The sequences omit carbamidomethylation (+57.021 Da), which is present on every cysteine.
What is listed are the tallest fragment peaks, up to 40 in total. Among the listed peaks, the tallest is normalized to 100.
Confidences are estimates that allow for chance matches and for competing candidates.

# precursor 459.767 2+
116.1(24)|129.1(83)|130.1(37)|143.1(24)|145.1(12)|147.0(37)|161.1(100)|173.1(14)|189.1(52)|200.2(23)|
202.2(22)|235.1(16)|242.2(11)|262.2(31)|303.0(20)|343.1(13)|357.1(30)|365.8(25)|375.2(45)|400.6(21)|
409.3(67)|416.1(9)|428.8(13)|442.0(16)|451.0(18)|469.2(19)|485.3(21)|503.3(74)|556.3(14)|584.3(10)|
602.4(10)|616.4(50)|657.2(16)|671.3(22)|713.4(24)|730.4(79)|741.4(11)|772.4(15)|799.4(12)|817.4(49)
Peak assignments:
y1 +K	147.0
y2 +D	262.2
y3 +L	375.2
y4 +K	503.3
y5 +I	616.4
y6 +N	730.4
y6++	365.8
y7 +S	817.4
y7++	409.3
b2 +TS	189.1
b3 +N	303.0
b4 +I	416.1
b6 +KL	657.2
b7 +D	772.4
y1-H2O	129.1
y3-H2O	357.1
y4-H2O	485.3
y6-NH3	713.4
y7-H2O	799.4
a2	161.1
prec-H2O++	451.0
Putative peptide: TSNIKLDK (leaning); alternatively TSNLKLDK (doubtful); alternatively TSNLKIDK (doubtful)
The I/L forms fit the peaks equally well.
Precursor neutral mass: 917.519 Da

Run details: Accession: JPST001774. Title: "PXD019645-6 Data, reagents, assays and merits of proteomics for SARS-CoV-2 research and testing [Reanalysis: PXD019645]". The sample was digested using trypsin. Mass spectrometer used: Orbitrap Fusion Lumos. Expect fragment mass errors of up to 0.5 m/z.